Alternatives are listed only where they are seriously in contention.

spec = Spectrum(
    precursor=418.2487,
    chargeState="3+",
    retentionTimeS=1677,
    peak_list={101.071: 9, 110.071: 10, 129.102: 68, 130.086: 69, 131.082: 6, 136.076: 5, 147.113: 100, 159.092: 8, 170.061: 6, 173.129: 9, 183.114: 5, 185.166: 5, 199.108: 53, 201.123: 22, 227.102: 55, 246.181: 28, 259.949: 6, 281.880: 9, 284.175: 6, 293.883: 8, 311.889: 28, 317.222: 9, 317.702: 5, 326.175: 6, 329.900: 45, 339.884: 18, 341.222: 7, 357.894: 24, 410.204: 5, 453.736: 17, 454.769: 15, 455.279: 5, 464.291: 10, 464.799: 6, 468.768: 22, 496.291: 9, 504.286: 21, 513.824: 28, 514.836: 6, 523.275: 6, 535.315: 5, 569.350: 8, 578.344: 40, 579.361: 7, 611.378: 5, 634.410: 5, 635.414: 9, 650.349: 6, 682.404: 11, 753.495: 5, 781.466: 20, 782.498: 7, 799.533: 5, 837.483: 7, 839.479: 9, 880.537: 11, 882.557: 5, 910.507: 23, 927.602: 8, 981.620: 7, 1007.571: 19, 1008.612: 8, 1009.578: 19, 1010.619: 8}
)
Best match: PEVQVRQVAVK
Confidence in the match: 99%
Elemental formula: C55H97N17O16
Mass error: -4.5 ppm
Share of listed intensity explained: 53%
Bond coverage: 6 of 10
Protein: Proteasome adapter and scaffold protein ECM29 (ECPAS, Q5VYK3)
Position in protein: 492-502
Measured neutral mass: 1251.724 Da
Identified fragments: 101.071 is immonium Q, 129.102 is y1-H2O+, 130.086 is y1-NH3+, 147.113 is y1+, 199.108 is a2+, 227.102 is b2+, 246.181 is y2+, 317.222 is y3+, 326.175 is b3+, 464.291 is y8++, 468.768 is b8++, 504.286 is b9++, 513.824 is y9++, 569.350 is y10-H2O++, 578.344 is y10++, 782.498 is y7-NH3+, 1007.571 is b9+

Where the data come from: Organism(s): Homo sapiens. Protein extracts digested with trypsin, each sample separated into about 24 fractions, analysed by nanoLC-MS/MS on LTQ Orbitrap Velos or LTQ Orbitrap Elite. The protease used was trypsin. Fragmentation method: HCD.